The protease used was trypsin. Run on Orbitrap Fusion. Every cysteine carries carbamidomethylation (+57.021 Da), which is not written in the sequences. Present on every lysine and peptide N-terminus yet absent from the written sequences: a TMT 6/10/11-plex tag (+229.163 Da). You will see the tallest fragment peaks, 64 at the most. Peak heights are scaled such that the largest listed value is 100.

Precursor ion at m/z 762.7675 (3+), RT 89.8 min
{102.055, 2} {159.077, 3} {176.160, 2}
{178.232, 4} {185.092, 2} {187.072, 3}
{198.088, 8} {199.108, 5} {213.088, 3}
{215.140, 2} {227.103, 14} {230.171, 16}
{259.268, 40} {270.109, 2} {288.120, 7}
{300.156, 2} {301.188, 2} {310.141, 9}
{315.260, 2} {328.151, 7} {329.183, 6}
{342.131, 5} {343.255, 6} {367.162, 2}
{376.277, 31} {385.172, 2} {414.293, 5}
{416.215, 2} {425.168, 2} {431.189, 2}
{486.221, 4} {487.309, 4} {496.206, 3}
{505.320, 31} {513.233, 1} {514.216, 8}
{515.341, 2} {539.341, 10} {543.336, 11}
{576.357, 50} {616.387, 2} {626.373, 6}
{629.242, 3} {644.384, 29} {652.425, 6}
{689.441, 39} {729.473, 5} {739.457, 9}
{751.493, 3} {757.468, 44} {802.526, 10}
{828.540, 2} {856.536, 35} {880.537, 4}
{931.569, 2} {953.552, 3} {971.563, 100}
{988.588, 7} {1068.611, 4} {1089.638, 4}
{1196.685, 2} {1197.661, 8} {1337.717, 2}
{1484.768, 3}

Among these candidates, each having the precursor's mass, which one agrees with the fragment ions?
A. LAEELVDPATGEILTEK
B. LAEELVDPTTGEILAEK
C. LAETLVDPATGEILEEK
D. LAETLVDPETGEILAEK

D
b and y ions matched to peaks: 6 for A, 14 for B, 10 for C and 18 for D.

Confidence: very high, 99%
Identified fragments: imm(E) 102.055, TG internal 159.077, DP-CO internal 185.092, GE internal 187.072, PE-CO internal 199.108, DP internal 213.088, TL internal 215.140, PE internal 227.103, tag ion 230.171, ETG-H2O internal 270.109, ETG internal 288.120, GEI internal 300.156, PET-H2O internal 310.141, a1 315.260, PET internal 328.151, DPE internal 342.131, b1 343.255, y1 376.277, PETG internal 385.172, b2 414.293, y2-H2O 487.309, y2 505.320, PETGE internal 514.216, a3 515.341, b3 543.336, y3 576.357, a4 616.387, b4-H2O 626.373, b4 644.384, y4 689.441, a5 729.473, b5-H2O 739.457, b5 757.468, y5 802.526, a6 828.540, b6 856.536, y6 931.569, b7-H2O 953.552, b7 971.563, y7 988.588, b8 1068.611, y8 1089.638, b9 1197.661, b11-H2O 1337.717, b12 1484.768